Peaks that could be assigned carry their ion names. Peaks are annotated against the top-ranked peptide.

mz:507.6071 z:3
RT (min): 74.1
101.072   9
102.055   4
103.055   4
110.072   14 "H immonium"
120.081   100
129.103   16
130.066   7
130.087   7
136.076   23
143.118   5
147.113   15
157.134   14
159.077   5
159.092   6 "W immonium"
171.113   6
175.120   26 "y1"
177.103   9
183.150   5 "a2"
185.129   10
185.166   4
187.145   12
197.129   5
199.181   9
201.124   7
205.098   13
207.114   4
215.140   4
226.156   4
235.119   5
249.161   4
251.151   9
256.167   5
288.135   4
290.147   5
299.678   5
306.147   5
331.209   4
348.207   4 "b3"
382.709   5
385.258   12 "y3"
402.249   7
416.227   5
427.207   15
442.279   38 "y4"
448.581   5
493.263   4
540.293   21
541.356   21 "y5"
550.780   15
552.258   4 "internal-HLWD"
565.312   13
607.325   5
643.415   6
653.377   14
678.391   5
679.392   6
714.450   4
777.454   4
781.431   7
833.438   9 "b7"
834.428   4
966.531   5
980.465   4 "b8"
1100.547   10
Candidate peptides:
* LPHLWDAM(ox)VGPLR - 99%
Modified residues: oxidation on M8
Share of listed intensity explained: 22%
Bond coverage: 6 of 12
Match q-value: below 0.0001
Protein match: TATA-binding protein-associated factor 172 (BTAF1, O14981)
Location: 1046-1058
Observed mass: 1519.799 Da
Residues the ladder does not order: L1-H3, L4-A7, P11-L12

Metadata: Species: Homo sapiens. Conditions of this sample: strain: U-2 OS; material: cells. enzyme=trypsin. How were the spectra acquired? On Q Exactive HF, using HCD.